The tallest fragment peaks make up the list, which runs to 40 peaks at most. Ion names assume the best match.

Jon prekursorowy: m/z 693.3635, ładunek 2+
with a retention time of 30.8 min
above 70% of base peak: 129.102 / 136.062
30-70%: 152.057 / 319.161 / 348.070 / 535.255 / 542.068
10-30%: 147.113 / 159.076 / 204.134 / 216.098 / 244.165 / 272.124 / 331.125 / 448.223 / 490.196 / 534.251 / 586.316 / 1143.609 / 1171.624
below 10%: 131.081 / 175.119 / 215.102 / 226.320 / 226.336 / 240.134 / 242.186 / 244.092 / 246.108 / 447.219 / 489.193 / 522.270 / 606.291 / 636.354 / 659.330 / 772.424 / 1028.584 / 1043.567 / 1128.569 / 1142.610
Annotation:
147.11 y_1 +K
522.27 y_4 +SC[Carbamidomethyl]K
659.33 y_5 +H
1043.57 y_9
1171.62 y_11 +GA
586.32 y_11^2
215.10 b_2 +DV
272.12 b_3 +G
129.10 y_1-H2O
Best match: DVGAGTLLHSC[Carbamidomethyl]KK
Match probability: 90%
Elemental formula: C58H100N18O19S; Monoisotopic mass: 1384.7133 Da; Intensity explained: 23%; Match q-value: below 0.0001; Observed mass: 1384.712 Da

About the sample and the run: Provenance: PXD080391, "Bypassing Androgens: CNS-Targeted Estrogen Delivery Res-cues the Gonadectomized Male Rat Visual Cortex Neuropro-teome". Sample from Rattus norvegicus. Recorded for this sample: strain: Brown Norway; material: visual cortex. Cleavage enzyme: trypsin. Recorded on Orbitrap Exploris 480.